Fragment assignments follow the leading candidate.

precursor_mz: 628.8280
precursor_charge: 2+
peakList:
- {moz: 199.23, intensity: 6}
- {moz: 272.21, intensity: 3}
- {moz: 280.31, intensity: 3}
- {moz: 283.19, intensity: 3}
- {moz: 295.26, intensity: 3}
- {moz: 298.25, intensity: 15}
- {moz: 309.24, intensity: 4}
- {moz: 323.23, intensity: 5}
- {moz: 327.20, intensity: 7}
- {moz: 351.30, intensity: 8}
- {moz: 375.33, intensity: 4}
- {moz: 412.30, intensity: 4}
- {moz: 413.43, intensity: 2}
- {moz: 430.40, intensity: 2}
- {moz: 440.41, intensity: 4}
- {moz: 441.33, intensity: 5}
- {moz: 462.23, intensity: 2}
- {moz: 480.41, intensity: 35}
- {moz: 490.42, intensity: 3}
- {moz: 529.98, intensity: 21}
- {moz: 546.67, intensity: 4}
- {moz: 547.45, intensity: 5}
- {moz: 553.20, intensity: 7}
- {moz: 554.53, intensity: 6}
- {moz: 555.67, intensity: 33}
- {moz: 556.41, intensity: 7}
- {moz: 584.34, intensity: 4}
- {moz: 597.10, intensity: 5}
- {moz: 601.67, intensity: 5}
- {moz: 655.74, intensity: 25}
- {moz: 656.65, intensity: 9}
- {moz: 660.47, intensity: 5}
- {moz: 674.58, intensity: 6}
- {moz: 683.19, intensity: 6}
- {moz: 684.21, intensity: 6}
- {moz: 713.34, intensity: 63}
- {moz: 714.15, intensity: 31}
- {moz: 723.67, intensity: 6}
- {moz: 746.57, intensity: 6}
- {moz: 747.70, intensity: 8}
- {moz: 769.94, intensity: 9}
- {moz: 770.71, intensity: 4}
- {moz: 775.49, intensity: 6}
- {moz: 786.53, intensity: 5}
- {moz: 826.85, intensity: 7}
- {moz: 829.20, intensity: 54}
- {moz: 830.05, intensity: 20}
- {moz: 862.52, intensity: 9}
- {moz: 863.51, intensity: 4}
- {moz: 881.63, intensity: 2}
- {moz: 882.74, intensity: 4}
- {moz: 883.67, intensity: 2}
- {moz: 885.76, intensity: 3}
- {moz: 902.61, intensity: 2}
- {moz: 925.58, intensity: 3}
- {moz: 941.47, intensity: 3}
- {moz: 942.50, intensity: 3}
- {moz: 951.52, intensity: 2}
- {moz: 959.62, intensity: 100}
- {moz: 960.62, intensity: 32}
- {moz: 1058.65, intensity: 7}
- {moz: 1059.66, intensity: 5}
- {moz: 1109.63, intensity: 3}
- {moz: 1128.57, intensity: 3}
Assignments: y3 at 375.33 | y4 at 547.45 | y5 at 660.47 | y6 at 775.49 | y7 at 862.52 | y8 at 959.62 | y8²⁺ at 480.41 | y9 at 1058.65 | y9²⁺ at 529.98 | b2 at 199.23 | b3 at 298.25 | y8-H2O at 941.47 | b3-H2O at 280.31 | y7+i at 863.51 | y8+i at 960.62 | y9+i at 1059.66
Peptide candidates:
1) TPVPSDID(cam)ISR (confidence 70%)
2) none of these (confidence 30%)

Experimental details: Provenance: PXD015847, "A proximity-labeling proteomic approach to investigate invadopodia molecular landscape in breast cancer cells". The sample was prepared from Homo sapiens. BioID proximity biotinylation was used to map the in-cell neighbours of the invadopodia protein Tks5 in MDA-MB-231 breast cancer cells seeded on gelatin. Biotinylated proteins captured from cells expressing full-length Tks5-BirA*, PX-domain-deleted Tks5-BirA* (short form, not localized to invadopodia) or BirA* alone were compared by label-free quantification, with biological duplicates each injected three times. Sample details: strain: MDA-MB-231; material: cells; extract: avidin pulldown of biotinylated proteins. The digest was prepared with trypsin. Source instrument: LTQ Orbitrap Velos. The fragment scans are low resolution (about ±0.5 m/z).